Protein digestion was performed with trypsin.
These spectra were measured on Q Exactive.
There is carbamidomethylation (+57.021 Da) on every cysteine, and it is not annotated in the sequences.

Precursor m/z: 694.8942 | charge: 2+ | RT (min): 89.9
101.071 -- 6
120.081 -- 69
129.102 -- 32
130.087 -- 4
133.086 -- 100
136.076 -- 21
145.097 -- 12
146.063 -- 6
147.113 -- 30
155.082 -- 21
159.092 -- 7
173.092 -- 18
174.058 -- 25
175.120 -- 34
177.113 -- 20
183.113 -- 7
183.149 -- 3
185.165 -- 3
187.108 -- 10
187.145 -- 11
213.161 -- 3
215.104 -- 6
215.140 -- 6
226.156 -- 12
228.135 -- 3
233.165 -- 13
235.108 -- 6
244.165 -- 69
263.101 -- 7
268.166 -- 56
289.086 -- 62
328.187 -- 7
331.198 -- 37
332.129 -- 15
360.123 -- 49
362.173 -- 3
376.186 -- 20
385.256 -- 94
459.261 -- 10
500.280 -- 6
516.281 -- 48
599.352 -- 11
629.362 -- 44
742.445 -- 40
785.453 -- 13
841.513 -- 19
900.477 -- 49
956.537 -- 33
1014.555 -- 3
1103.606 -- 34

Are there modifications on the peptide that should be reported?
No.

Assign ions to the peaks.
147.113: y1 | 244.165: y2 | 331.198: y3 | 459.261: y5 | 516.281: y6 | 629.362: y7 | 742.445: y8 | 841.513: y9 | 956.537: y10 | 1103.606: y11 | 173.092: b2 | 129.102: y1-18 | 130.087: y1-17 | 226.156: y2-18 | 155.082: b2-18 | 268.166: b3-18 | 145.097: a2 | 185.165: int(VL-28) | 187.108: int(DV-28) | 187.145: int(TL-28) | 213.161: int(VL) | 215.104: int(DV) | 215.140: int(TL) | 228.135: int(LGG) | 235.108: int(FD-28) | 263.101: int(FD) | 328.187: int(DVL) | 362.173: int(FDV) | 376.186: int(LFD) | 120.081: imm(F)

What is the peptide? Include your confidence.
ATLFDVLLGGASPK
Probability: 99%

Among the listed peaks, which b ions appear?
b2.

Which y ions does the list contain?
y1, y2, y3, y5, y6, y7, y8, y9, y10 and y11.

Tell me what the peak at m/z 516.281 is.
The signal at m/z 516.281 is annotated y6: the last 6 residues (GGASPK), charge 1+.